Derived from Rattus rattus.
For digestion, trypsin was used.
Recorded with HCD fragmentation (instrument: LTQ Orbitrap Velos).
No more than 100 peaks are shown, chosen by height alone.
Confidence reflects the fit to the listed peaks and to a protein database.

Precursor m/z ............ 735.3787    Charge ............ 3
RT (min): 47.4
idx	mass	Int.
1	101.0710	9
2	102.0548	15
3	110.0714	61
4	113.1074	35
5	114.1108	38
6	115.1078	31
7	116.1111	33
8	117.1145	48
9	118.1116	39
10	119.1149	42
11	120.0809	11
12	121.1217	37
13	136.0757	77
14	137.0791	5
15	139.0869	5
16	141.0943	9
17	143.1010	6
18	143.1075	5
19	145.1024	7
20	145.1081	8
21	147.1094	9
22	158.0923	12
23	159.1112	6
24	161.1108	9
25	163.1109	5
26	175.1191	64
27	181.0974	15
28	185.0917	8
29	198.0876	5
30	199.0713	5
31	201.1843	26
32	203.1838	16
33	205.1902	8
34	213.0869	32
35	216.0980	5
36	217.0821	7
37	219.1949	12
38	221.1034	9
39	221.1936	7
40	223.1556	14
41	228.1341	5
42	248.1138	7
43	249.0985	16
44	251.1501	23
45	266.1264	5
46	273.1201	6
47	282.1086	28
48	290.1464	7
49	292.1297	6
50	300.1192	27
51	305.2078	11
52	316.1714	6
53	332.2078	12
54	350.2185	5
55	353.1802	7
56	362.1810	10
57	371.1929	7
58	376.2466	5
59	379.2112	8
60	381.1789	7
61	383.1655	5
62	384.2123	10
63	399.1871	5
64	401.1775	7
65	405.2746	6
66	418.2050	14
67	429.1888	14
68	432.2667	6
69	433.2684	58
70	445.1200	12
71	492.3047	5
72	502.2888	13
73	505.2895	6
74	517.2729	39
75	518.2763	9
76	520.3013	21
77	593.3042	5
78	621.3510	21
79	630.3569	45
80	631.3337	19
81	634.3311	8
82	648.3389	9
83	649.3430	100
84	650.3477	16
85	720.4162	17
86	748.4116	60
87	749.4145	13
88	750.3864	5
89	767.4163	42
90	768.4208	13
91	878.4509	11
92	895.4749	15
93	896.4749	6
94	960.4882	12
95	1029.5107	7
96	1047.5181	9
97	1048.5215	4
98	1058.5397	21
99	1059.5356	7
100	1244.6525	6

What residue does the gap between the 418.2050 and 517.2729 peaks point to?
Gap 99.0679: valine (V), residue mass 99.0684.

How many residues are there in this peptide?
Peptide length = 16 residues.

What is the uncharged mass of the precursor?
From (m/z − 1.00728) × 3 we get 2203.114 Da.

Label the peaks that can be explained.
ion	m/z
y1+ +R	175.1191
y2+ +D	290.1464
y3+ +Q	418.2050
y4+ +V	517.2729
y5+ +L	630.3569
y6+ +H	767.4163
y6++	384.2123
y7+ +Q	895.4749
y8+ +Y	1058.5397
b1+ +(+304.21)-Q	433.2684
b2+ +S	520.3013
b3+ +E	649.3430
b4+ +V	748.4116
b6+ +PD	960.4882
b7+ +S	1047.5181
y1-NH3+	158.0923
y2-NH3+	273.1201
y3-NH3+	401.1775
y6-NH3+	750.3864
y7-NH3+	878.4509
b2-H2O+	502.2888
b3-H2O+	631.3337
b7-H2O+	1029.5107
a1+	405.2746
a2+	492.3047
a3+	621.3510
a4+	720.4162
int PD-CO	185.0917
int SE-H2O	199.0713
int PD	213.0869
int SE	217.0821
int HL-CO	223.1556
int VQ	228.1341
int HL	251.1501
int QH	266.1264
int PDS-H2O	282.1086
int YQ	292.1297
int PDS	300.1192
int HLV	350.2185
int QHL	379.2112
int VPDS	399.1871
int YQH	429.1888
imm Q	101.0710
imm E	102.0548
imm H	110.0714
imm Y	136.0757
intact tag	305.2078
tag reporter	113.1074
tag reporter	114.1108
tag reporter	115.1078
tag reporter	116.1111
tag reporter	117.1145
tag reporter	118.1116
tag reporter	119.1149
tag reporter	121.1217
imm Y iso1	137.0791
y4+ iso1	518.2763
b3+ iso1	650.3477
b4+ iso1	749.4145
y6+ iso1	768.4208
y7+ iso1	896.4749
b7+ iso1	1048.5215
y8+ iso1	1059.5356

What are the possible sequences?
(+304.21)-QSEVPDSVYQHLVQDR
Match confidence: 99%

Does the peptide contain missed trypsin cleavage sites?
Missed sites: 0.

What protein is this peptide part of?
Arginine-glutamic acid dipeptide repeats protein (Rere, Q62901, Rattus norvegicus), residues 189 to 204.